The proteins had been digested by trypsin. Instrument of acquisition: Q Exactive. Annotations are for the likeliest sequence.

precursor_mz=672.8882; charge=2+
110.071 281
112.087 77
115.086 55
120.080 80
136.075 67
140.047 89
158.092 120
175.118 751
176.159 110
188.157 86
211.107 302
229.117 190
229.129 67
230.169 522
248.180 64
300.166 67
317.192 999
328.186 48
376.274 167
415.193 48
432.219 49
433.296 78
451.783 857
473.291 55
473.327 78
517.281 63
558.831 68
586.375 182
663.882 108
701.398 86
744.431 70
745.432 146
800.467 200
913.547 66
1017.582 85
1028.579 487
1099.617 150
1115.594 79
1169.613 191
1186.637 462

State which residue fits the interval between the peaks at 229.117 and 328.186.
The gap equals 99.069 and corresponds to valine (V), which has a residue mass of 99.068.

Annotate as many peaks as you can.
175.118 y1; 317.192 y3; 432.219 y4; 451.783 y6^2+; 1017.582 y7; 558.831 y8^2+; 229.117 b2; 328.186 b3; 800.467 b5; 913.547 b6; 1028.579 b7; 1099.617 b8; 158.092 y1-NH3; 229.129 y2-NH3; 300.166 y3-NH3; 415.193 y4-NH3; 211.107 b2-H2O; 663.882 parent-H2O^2+; 473.291 internal DK[TMT6plex]; 586.375 internal DK[TMT6plex]L; 701.398 internal DK[TMT6plex]LD; 112.087 imm(R-NH3); 230.169 intact tag

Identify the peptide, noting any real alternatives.
[Acetyl]-SVVDK[TMT6plex]LDAAR
Assignment confidence: very high

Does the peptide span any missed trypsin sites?
The chain stayed uncut after K5, which makes 1.

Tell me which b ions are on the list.
b2, b3, b5, b6, b7 and b8.

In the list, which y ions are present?
y1, y3, y4, y6, y7 and y8.